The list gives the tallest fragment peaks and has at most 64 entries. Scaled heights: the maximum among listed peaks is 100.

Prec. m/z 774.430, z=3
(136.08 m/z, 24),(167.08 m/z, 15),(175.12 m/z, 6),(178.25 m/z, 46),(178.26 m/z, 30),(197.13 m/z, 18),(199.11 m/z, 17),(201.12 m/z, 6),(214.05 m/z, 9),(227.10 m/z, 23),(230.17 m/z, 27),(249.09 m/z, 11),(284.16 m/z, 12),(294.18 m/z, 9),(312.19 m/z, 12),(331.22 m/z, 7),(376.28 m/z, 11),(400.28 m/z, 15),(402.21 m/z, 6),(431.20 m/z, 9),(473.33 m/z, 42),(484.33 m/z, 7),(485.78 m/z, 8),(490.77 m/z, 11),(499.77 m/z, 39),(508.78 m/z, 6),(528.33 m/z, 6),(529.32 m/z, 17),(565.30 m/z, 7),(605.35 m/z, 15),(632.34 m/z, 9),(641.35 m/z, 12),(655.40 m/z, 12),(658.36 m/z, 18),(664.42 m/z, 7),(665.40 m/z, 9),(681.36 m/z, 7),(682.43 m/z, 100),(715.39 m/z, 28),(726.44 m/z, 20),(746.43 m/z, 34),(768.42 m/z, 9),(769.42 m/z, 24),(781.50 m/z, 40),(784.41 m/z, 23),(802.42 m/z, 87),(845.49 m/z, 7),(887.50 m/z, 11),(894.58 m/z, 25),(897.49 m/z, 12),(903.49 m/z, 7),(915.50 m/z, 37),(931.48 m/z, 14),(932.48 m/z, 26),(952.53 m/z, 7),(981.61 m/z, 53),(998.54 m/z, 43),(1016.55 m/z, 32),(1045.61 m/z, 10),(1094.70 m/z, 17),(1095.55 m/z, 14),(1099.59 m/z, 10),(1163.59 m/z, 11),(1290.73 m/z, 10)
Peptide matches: {"(+229.16)-GIEEGSLTM(+15.99)LSLVPTLLM(+15.99)R": "99%"}
Modified residues: a TMT 6/10/11-plex tag on the N-terminus, oxidation on M9 and oxidation on M18
Theoretical neutral mass: 2320.2585 Da
Share of listed intensity explained: 56%
Bond coverage: 12 of 18
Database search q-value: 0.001
Precursor neutral mass: 2320.268 Da
Identified fragments: 175.12: y1 | 230.17: tag ion | 294.18: int(PTL-H2O) | 312.19: int(PTL) | 400.28: b2 | 484.33: y4-CH4SO | 529.32: b3 | 632.34: y5-NH3 | 658.36: b4 | 682.43: y6-CH4SO | 715.39: b5 | 746.43: y6 | 781.50: y7-CH4SO | 784.41: b6-H2O | 802.42: b6 | 845.49: y7 | 887.50: a7 | 894.58: y8-CH4SO | 897.49: b7-H2O | 915.50: b7 | 981.61: y9-CH4SO | 998.54: b8-H2O | 1016.55: b8 | 1045.61: y9 | 1094.70: y10-CH4SO | 1099.59: b9-CH4SO | 1163.59: b9

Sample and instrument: Species of origin: Desulfitobacterium hafniense DCB-2. Experimental condition: strain: DCB-2; material: cells; extract: OFF-Gel peptide fraction; fraction: 02. The peptides come from proteins digested with trypsin. Recorded with HCD fragmentation (instrument: Orbitrap Fusion Lumos).